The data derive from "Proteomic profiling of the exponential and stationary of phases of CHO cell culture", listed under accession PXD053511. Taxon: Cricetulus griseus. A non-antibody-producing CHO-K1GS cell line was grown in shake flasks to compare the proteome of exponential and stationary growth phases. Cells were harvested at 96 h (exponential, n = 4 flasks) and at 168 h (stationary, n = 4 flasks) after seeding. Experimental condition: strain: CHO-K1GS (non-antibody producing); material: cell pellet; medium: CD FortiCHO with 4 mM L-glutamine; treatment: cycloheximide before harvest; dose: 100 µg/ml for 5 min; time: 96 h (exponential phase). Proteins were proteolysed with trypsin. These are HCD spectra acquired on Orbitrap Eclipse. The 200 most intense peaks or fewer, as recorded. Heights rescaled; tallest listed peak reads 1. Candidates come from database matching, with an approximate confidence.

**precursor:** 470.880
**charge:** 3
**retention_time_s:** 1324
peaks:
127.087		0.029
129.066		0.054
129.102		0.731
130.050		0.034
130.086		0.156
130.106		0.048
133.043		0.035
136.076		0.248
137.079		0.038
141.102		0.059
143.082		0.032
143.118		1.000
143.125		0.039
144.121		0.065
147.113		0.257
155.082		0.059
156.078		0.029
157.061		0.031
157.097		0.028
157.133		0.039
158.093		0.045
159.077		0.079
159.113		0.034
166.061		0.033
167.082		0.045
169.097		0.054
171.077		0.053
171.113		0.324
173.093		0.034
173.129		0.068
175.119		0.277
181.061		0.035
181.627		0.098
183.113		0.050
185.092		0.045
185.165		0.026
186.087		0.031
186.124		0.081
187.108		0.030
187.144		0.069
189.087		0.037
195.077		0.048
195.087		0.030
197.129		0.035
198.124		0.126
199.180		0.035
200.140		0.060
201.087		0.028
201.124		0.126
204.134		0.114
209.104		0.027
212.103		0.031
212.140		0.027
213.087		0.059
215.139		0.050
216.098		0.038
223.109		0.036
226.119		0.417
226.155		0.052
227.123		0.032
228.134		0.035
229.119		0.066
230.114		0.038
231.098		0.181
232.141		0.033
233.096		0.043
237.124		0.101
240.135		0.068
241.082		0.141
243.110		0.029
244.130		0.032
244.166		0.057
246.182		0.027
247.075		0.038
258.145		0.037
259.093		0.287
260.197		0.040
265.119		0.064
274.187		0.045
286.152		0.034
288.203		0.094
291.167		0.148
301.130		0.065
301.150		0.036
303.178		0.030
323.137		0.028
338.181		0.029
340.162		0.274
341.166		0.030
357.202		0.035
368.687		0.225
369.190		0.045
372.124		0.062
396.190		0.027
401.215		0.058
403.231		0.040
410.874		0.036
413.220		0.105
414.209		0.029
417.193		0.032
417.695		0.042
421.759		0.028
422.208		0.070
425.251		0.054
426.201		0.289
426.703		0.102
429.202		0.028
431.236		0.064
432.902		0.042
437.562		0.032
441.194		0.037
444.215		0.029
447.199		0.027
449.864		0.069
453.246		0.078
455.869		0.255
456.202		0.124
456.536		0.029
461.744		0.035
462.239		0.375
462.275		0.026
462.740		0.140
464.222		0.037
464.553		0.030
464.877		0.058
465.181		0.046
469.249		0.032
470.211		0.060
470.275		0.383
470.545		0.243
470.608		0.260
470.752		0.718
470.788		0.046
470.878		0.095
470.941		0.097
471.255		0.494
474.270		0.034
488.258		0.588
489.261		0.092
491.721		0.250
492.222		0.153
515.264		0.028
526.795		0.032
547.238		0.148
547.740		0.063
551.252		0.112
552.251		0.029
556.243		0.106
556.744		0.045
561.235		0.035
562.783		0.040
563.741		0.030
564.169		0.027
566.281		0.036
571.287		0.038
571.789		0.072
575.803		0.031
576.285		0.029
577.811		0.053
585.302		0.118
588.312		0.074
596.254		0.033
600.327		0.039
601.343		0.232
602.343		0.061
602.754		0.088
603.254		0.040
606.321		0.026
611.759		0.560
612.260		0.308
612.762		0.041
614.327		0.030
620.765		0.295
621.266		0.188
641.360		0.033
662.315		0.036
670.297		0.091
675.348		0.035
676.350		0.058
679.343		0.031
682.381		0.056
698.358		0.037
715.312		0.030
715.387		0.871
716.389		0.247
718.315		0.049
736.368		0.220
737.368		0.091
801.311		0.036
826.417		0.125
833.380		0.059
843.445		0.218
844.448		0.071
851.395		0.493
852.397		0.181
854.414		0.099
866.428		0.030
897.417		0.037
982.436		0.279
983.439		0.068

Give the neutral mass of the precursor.
M = (m/z − 1.00728) × 3 = 1409.618 Da.

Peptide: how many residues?
Peptide length = 13 residues.

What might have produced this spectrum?
AVEEMN(deam)GKEMSGK (prob. 99%)

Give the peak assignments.
129.102 y1-H2O
130.086 y1-NH3
130.106 y1-H2O iso1
143.118 a2
144.121 a2 iso1
147.113 y1
171.113 b2
186.124 y2-H2O
187.108 y2-NH3
204.134 y2
291.167 y3
301.150 internal N(deam)GK
368.687 y7^2
369.190 y7^2 iso1
417.193 y8-H2O^2
422.208 y4
426.201 y8^2
426.703 y8^2 iso1
429.202 b4
447.199 y12^3
464.877 prec-H2O^3
470.878 prec^3
491.721 y9^2
492.222 y9^2 iso1
547.238 y10-H2O^2
547.740 y10-H2O^2 iso1
551.252 y5
552.251 y5 iso1
556.243 y10^2
556.744 y10^2 iso1
611.759 y11-H2O^2
612.260 y11-H2O^2 iso1
612.762 y11-H2O^2 iso2
620.765 y11^2
621.266 y11^2 iso1
662.315 y6-NH3
670.297 y12^2
679.343 y6
736.368 y7
737.368 y7 iso1
833.380 y8-H2O
851.395 y8
852.397 y8 iso1
982.436 y9
983.439 y9 iso1